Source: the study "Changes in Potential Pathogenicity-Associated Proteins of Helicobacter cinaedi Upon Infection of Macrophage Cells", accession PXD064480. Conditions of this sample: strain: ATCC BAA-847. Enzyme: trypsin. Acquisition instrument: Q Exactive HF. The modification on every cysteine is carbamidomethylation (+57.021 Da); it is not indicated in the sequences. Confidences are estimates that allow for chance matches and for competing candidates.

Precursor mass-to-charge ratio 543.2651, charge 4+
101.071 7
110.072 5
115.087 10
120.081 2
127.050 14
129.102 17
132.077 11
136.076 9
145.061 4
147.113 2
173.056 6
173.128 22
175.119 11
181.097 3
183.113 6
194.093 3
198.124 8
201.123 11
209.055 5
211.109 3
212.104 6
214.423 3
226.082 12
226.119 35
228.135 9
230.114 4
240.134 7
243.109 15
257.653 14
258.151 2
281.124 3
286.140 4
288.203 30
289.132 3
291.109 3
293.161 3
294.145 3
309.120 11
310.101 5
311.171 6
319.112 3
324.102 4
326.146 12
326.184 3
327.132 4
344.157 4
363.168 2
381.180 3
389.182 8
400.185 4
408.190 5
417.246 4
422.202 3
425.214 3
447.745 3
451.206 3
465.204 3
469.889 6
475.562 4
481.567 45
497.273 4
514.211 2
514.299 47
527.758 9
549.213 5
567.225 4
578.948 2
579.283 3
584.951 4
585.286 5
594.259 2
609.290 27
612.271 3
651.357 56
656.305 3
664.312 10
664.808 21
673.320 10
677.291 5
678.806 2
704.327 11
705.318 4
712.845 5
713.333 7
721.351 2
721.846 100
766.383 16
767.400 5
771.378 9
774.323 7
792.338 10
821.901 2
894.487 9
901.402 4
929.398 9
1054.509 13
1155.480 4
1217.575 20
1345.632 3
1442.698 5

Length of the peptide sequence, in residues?
18 residues long.

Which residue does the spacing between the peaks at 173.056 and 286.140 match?
The gap is 113.084, which matches leucine or isoleucine (L/I), residue mass 113.084.

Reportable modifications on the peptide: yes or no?
No reportable modification.

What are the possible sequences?
* GDINQTVPQYCKDHPELR	high, 99%

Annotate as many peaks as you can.
mz,ion
721.846,y11++
651.357,y5
514.299,y4
481.567,y11+++
226.119,int PQ
288.203,y2
609.290,y9++
173.128,int TV-CO
664.808,y10-NH3++
1217.575,y9
766.383,y6
243.109,int NQ
257.653,y4++
1054.509,y8
326.146,int NQT-H2O
175.119,y1
201.123,int TV
673.320,y10++
664.312,y10-H2O++
792.338,int PQYCKD
894.487,y7
771.378,y12++
527.758,y8++
228.135,int IN
136.076,immonium Y
198.124,int PQ-CO
389.182,int PQY
713.333,y11-NH3++
101.071,immonium Q
173.056,b2
212.104,int QT-H2O
183.113,int TV-H2O
712.845,y11-H2O++
1442.698,y11
110.072,immonium H
549.213,int PQYC
286.140,b3
344.157,int NQT
417.246,y3
145.061,a2
230.114,int QT
497.273,y4-NH3
567.225,int YCKD
400.185,b4
324.102,int YC
326.184,y5++
289.132,int CK
447.745,y7++
1345.632,y10
821.901,y13++

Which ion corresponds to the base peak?
The ion observed at m/z 721.846 is y11++. It represents the last 11 residues (PQYCKDHPELR), charge 2+.

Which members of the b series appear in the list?
b2, b3 and b4.

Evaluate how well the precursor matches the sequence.
Compared with the calculated m/z (543.2641), the error amounts to +1.8 ppm.

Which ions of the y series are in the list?
y1, y2, y3, y4, y5, y6, y7, y8, y9, y10, y11, y12 and y13.